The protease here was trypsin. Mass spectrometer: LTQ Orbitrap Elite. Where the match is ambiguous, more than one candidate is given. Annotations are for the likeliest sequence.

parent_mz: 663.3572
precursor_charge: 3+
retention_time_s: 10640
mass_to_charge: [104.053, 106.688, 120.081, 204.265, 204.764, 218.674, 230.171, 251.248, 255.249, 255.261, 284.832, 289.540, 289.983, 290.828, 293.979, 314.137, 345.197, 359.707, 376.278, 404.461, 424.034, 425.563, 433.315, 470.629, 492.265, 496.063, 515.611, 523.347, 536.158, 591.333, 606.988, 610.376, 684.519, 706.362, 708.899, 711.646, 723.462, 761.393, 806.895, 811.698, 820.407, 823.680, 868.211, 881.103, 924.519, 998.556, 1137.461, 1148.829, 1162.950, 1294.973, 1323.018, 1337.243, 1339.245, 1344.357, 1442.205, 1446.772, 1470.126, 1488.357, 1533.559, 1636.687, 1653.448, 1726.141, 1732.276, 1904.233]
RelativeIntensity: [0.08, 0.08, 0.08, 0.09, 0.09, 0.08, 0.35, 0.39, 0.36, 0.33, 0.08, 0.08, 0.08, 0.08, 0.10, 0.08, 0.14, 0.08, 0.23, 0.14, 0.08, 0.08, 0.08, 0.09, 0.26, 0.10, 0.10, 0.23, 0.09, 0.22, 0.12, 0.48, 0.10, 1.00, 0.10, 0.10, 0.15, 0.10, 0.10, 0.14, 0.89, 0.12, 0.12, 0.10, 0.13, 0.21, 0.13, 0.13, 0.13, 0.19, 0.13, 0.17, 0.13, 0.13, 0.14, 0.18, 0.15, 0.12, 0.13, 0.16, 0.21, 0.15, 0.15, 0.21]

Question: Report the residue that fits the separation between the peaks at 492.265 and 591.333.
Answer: A gap of 99.068 fits valine (V), residue mass 99.068.

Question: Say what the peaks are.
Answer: 104.053 -> imm M, 120.081 -> imm F, 230.171 -> tag ion, 345.197 -> b1, 376.278 -> y1, 492.265 -> b2, 523.347 -> y2, 591.333 -> b3, 610.376 -> y3, 706.362 -> b4, 723.462 -> y4, 820.407 -> b5, 998.556 -> y7

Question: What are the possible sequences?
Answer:
1) (tmt)-DFVDNVASGMLSFK(tmt)	confident, 99%

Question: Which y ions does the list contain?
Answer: y1, y2, y3, y4 and y7.